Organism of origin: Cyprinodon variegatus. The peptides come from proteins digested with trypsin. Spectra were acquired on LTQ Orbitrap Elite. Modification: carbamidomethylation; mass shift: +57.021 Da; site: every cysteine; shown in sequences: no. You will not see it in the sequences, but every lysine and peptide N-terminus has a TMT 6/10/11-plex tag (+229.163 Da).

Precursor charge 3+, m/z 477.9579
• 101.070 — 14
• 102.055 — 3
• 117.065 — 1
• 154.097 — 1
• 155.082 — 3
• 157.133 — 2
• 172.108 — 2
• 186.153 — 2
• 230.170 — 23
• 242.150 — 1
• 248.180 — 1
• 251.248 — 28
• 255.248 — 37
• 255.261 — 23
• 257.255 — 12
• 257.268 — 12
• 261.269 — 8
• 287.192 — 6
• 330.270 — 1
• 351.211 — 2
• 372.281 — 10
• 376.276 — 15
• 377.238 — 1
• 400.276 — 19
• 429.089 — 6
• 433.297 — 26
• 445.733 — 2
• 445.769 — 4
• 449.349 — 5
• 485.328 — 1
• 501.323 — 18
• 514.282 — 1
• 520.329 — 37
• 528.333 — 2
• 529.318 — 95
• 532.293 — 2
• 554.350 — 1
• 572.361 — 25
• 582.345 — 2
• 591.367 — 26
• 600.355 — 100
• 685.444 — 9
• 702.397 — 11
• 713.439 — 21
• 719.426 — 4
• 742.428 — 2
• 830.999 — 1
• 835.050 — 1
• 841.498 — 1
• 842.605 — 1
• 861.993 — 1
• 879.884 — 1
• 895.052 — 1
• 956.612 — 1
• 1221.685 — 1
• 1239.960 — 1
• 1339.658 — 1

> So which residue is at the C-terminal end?
Lysine (K).

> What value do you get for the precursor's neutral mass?
Result 1430.852 Da; calc: (m/z − 1.00728) × 3.

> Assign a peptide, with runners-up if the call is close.
#1 GLEALQASGK (prob. 0.99)

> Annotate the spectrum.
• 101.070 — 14 immonium Q
• 102.055 — 3 immonium E
• 117.065 — 1 none
• 154.097 — 1 none
• 155.082 — 3 none
• 157.133 — 2 none
• 172.108 — 2 none
• 186.153 — 2 none
• 230.170 — 23 whole tag
• 242.150 — 1 internal-LQ
• 248.180 — 1 none
• 251.248 — 28 none
• 255.248 — 37 none
• 255.261 — 23 none
• 257.255 — 12 none
• 257.268 — 12 none
• 261.269 — 8 none
• 287.192 — 6 b1
• 330.270 — 1 none
• 351.211 — 2 y5-18^2+
• 372.281 — 10 a2
• 376.276 — 15 y1
• 377.238 — 1 none
• 400.276 — 19 b2
• 429.089 — 6 none
• 433.297 — 26 y2
• 445.733 — 2 none
• 445.769 — 4 none
• 449.349 — 5 none
• 485.328 — 1 none
• 501.323 — 18 a3
• 514.282 — 1 none
• 520.329 — 37 y3
• 528.333 — 2 none
• 529.318 — 95 b3
• 532.293 — 2 none
• 554.350 — 1 none
• 572.361 — 25 a4
• 582.345 — 2 b4-18
• 591.367 — 26 y4
• 600.355 — 100 b4
• 685.444 — 9 a5
• 702.397 — 11 y5-17
• 713.439 — 21 b5
• 719.426 — 4 y5
• 742.428 — 2 none
• 830.999 — 1 none
• 835.050 — 1 none
• 841.498 — 1 b6
• 842.605 — 1 none
• 861.993 — 1 none
• 879.884 — 1 none
• 895.052 — 1 none
• 956.612 — 1 none
• 1221.685 — 1 none
• 1239.960 — 1 none
• 1339.658 — 1 none

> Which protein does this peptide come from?
alcohol dehydrogenase (NADP(+)) (A0A3Q2DG47), residues 150 to 159; number of other genes with the same peptide: 1.

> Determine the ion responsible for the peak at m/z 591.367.
The peak at m/z 591.367 belongs to y4, i.e. the last 4 residues (ASGK), charge 1+.

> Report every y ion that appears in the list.
y1, y2, y3, y4 and y5.

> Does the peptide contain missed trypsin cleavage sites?
There are none.